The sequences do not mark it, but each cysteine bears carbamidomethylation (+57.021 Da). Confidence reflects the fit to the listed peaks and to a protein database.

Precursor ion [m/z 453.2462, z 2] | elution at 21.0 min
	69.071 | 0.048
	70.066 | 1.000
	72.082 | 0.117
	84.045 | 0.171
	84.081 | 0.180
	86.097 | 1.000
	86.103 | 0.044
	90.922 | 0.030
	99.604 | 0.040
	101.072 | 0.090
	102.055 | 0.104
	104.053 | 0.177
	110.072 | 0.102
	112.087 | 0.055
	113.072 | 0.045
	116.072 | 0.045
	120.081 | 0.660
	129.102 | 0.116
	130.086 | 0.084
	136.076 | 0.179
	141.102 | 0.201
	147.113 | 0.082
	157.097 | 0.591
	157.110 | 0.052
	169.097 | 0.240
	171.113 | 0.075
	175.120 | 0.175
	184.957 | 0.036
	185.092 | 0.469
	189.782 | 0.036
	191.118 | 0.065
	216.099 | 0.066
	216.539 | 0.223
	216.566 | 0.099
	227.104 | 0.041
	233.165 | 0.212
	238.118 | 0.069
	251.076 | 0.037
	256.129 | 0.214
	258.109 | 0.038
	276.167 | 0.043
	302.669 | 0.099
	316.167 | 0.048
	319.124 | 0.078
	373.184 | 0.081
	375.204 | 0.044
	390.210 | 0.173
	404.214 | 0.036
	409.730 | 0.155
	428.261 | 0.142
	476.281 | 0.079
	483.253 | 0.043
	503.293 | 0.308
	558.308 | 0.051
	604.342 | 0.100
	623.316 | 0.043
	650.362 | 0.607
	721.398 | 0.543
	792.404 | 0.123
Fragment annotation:
Imm-P	70.066
Imm-L/I	86.097
Imm-R-NH3	112.087
Imm-F	120.081
int. PA-CO	141.102
a2	157.097
int. PA	169.097
y1	175.120
b2	185.092
int. NT	216.099
b3-H2O	238.118
b3	256.129
y2	276.167
int. PAF	316.167
y3-NH3	373.184
int. FIN	375.204
y3	390.210
y7(2+)	409.730
y4	503.293
y5	650.362
y6	721.398
Best match: SPAFINTR
Confidence: near certain
Next best: none
Modified residues: none; Formula: C40H64N12O12; Monoisotopic mass: 904.4767 Da; Backbone bonds with an ion: 7 of 7; Observed mass: 904.478 Da; Order not shown by the fragments: none

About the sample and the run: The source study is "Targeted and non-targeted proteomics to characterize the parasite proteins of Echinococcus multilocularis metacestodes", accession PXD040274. The sample under study is from Echinococcus multilocularis. The proteins underwent trypsin digestion. Frag. method: HCD.